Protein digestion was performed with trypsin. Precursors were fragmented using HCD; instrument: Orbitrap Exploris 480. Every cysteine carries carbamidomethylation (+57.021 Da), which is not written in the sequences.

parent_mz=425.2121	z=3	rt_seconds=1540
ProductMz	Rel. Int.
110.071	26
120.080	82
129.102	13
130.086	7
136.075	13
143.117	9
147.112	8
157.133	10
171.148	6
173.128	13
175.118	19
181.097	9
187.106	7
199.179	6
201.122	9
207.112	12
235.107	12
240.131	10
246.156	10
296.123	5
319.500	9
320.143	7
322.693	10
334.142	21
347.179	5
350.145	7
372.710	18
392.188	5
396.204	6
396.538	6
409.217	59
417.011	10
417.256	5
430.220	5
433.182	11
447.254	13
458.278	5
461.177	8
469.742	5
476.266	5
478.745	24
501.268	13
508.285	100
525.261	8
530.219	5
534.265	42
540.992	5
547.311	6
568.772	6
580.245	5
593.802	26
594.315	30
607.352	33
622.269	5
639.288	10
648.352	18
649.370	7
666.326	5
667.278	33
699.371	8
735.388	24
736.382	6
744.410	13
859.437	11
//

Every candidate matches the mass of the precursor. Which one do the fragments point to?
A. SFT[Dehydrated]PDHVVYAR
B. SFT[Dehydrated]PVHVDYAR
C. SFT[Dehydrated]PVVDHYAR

SFT[Dehydrated]PDHVVYAR (A).

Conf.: fairly high
Peak labels:
immonium H	110.071
immonium F	120.080
immonium Y	136.075
y(1)	175.118
int T[Dehydrated]P	181.097
a(2)	207.112
b(2)	235.107
y(2)	246.156
int T[Dehydrated]PD	296.123
y(8)+++	319.500
b(6)++	334.142
y(9)+++	347.179
int PDH	350.145
y(6)++	372.710
y(3)-NH3	392.188
y(10)+++	396.204
y(10)+++ iso1	396.538
y(3)	409.217
y(7)++	430.220
int T[Dehydrated]PDH	433.182
y(8)-H2O++	469.742
y(8)++	478.745
y(4)	508.285
b(5)	530.219
y(10)++	593.802
y(5)	607.352
a(6)	639.288
b(6)	667.278
y(6)	744.410
y(7)	859.437